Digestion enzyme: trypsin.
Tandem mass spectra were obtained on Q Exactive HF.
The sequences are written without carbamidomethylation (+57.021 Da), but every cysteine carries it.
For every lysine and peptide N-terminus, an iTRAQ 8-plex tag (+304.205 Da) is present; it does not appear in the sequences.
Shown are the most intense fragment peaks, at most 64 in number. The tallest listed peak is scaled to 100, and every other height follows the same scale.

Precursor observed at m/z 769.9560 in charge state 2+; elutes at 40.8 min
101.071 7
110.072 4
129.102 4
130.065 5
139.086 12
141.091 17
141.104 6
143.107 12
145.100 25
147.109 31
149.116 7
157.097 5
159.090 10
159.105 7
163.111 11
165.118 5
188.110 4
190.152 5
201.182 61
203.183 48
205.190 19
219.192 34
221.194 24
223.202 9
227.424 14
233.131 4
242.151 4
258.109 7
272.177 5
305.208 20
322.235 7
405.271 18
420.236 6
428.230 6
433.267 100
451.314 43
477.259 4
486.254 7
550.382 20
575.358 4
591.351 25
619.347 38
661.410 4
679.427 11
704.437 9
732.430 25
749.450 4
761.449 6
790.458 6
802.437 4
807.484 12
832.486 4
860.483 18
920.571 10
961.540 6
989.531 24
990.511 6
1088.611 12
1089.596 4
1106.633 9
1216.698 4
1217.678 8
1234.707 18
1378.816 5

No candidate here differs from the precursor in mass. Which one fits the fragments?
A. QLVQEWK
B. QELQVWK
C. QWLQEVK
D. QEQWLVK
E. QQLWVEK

C: QWLQEVK. The b and y ion matches total 4 for A, 4 for B, 12 for C, 6 for D and 6 for E.

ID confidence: high
Assignments: 451.314 = y1+ | 550.382 = y2+ | 679.427 = y3+ | 807.484 = y4+ | 920.571 = y5+ | 1106.633 = y6+ | 433.267 = b1+ | 619.347 = b2+ | 732.430 = b3+ | 860.483 = b4+ | 989.531 = b5+ | 1088.611 = b6+ | 661.410 = y3-H2O+ | 790.458 = y4-NH3+ | 405.271 = a1+ | 591.351 = a2+ | 704.437 = a3+ | 961.540 = a5+ | 761.449 = precursor-NH3++ | 258.109 = internal QE | 428.230 = internal WLQ | 101.071 = immonium Q | 159.090 = immonium W